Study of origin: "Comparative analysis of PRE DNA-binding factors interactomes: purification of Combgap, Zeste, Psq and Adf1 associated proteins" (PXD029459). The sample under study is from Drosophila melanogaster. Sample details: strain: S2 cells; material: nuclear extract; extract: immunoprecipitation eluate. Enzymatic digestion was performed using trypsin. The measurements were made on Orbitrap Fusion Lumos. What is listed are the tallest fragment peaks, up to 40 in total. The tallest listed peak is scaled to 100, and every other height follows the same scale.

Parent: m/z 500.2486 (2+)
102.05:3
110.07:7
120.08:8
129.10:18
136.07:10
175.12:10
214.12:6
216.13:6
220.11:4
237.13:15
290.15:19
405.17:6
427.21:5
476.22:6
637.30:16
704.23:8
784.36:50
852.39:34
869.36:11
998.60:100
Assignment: SKFDAEFR
Certainty: high, 90%
Modifications: none
Formula: C45H66N12O14
Precursor mass error: +0.5 ppm
Bonds covered: 3 of 7
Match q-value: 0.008
Protein: LD29223p (par-6, O97111)
Protein positions: 24-31
Peak annotations: imm E (102.05) | imm F (120.08) | y1 (175.12) | b2 (216.13) | y5 (637.30) | y6 (784.36)